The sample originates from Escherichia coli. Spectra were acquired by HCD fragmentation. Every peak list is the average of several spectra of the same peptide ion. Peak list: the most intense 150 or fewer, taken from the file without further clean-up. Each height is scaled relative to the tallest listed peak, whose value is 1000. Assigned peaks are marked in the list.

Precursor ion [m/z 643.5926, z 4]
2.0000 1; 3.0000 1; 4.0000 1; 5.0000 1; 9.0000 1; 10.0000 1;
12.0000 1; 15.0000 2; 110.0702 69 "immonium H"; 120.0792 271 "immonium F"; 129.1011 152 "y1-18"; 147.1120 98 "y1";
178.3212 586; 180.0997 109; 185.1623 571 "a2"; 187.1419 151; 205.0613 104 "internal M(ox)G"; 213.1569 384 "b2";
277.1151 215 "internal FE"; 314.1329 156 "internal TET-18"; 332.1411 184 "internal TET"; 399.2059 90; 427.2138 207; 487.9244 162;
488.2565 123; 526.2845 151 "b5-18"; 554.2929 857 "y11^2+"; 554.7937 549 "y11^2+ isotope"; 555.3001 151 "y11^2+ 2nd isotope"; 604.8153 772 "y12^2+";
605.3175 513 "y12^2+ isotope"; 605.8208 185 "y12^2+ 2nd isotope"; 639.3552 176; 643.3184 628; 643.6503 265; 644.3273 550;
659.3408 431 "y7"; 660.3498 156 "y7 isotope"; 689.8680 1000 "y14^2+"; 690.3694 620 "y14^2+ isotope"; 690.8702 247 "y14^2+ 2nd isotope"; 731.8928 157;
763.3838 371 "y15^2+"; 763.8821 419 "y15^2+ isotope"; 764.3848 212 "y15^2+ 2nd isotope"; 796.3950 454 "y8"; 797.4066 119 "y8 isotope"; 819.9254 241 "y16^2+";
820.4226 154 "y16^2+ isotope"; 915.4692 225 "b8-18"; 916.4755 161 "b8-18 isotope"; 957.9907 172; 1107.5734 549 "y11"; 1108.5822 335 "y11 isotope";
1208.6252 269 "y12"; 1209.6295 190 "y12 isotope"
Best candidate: VLTETIFELM(ox)GITPTLHGGQAQAK
How sure: 90%
Theoretical neutral mass: 2570.3414 Da; Bonds covered: 9 of 23; Order taken from the database: V1-L2, T3-E8, G11-I12, P14-L16, G18-A23